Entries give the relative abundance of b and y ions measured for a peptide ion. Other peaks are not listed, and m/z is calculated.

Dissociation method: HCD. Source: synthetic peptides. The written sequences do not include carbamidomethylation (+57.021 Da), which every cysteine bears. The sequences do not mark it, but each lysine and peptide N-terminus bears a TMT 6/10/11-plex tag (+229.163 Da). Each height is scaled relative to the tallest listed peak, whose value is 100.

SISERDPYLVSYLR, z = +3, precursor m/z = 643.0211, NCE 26
175.119=23% = y1
401.735=10% = b5(2+)
430.286=2% = b2
459.248=100% = b6(2+)
517.318=2% = b3
538.298=8% = y4
589.306=4% = b8(2+)
645.848=6% = b9(2+)
646.361=12% = b4
695.382=8% = b10(2+)
738.898=8% = b11(2+)
750.451=6% = y6
820.430=15% = b12(2+)
876.972=12% = b13(2+)
913.514=2% = y7
1010.567=38% = y8
1125.594=2% = y9

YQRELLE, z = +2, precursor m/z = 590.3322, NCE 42
148.060=36% = y1
261.145=38% = y2
393.234=74% = b1
403.722=100% = b4(2+)
460.264=50% = b5(2+)
516.806=21% = b6(2+)
521.292=53% = b2
659.372=17% = y5
677.393=5% = b3
787.431=17% = y6
806.436=5% = b4
919.520=9% = b5

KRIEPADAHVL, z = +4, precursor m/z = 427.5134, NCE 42
132.102=2% = y1
231.170=3% = y2
248.515=4% = b2(3+)
294.218=2% = b1(2+)
329.223=13% = b4(3+)
361.574=7% = b5(3+)
368.229=1% = y3
372.268=4% = b2(2+)
385.253=5% = b6(3+)
423.596=77% = b7(3+)
428.810=1% = b3(2+)
447.275=5% = b8(3+)
493.332=12% = b4(2+)
541.858=2% = b5(2+)
577.377=9% = b6(2+)
634.890=100% = b7(2+)
670.409=4% = b8(2+)

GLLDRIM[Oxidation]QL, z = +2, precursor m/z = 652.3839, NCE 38
132.102=6% = y1
260.160=12% = y2
287.192=24% = b1
392.748=66% = b5(2+)
400.276=38% = b2
407.196=7% = y3
449.290=12% = b6(2+)
513.360=41% = b3
522.807=6% = b7(2+)
586.837=12% = b8(2+)
628.387=100% = b4
676.381=17% = y5
784.488=8% = b5
791.408=4% = y6
904.492=4% = y7
1017.576=3% = y8

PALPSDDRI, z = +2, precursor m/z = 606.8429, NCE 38
288.203=69% = y2
398.260=69% = b2
403.230=100% = y3
511.344=95% = b3
541.296=10% = b8(2+)
702.342=34% = y6
810.456=78% = b6
815.426=9% = y7
886.463=9% = y8
925.483=25% = b7

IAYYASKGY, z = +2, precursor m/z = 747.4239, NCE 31
343.254=69% = b1
414.291=45% = b2
577.355=44% = b3
596.361=15% = y3
628.376=28% = b7(2+)
656.887=16% = b8(2+)
683.393=30% = y4
740.418=33% = b4
754.430=40% = y5
811.455=29% = b5
898.487=9% = b6
917.493=50% = y6
1080.556=47% = y7
1151.593=100% = y8

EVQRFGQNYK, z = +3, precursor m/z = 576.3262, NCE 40
359.213=91% = b1
371.724=19% = b4(2+)
376.276=100% = y1
458.281=86% = b2
473.769=4% = b6(2+)
537.798=10% = b7(2+)
539.339=66% = y2
571.319=12% = y7(2+)
586.340=45% = b3
594.820=19% = b8(2+)
635.349=8% = y8(2+)
653.382=55% = y3
676.351=12% = b9(2+)
684.883=34% = y9(2+)
742.441=3% = b4
781.441=11% = y4
838.462=37% = y5
946.531=7% = b6
985.530=31% = y6
1074.589=5% = b7
1188.632=4% = b8

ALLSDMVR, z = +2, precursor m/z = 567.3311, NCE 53
175.119=100% = y1
274.187=11% = y2
301.207=85% = b1
405.228=51% = y3
414.291=82% = b2
520.255=2% = y4
527.375=29% = b3
607.287=4% = y5
614.407=12% = b4
720.371=2% = y6
729.434=50% = b5
833.455=2% = y7

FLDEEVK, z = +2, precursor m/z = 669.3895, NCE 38
376.276=80% = y1
377.239=79% = b1
475.344=50% = y2
481.274=3% = y6(2+)
490.323=32% = b2
604.387=26% = y3
605.350=100% = b3
733.429=74% = y4
848.456=39% = y5
863.435=55% = b5
961.540=39% = y6
962.503=35% = b6

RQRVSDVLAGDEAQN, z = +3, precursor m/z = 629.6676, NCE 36
133.061=15% = y1
261.119=4% = y2
486.283=26% = b6(2+)
535.817=6% = b7(2+)
592.359=12% = b8(2+)
627.878=10% = b9(2+)
656.388=8% = b10(2+)
713.902=100% = b11(2+)
778.423=46% = b12(2+)
813.942=20% = b13(2+)
877.971=7% = b14(2+)

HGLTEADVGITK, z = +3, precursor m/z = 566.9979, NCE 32
239.165=1% = y2(2+)
269.171=2% = b3(2+)
295.707=1% = y3(2+)
319.695=10% = b4(2+)
367.229=7% = b1
376.276=32% = y1
384.216=27% = b5(2+)
419.735=17% = b6(2+)
424.251=6% = b2
477.248=100% = b7(2+)
477.323=92% = y2
526.782=7% = b8(2+)
537.335=16% = b3
555.293=16% = b9(2+)
590.407=22% = y3
638.382=10% = b4
647.429=83% = y4
746.497=8% = y5
767.425=9% = b5
838.462=7% = b6
861.524=6% = y6
953.489=36% = b7
1052.557=3% = b8
1109.579=12% = b9

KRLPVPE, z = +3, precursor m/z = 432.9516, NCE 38
148.060=4% = y1
245.113=100% = y2
372.268=18% = b2(2+)
428.810=7% = b3(2+)
477.337=23% = b4(2+)
526.871=27% = b5(2+)
710.420=1% = y6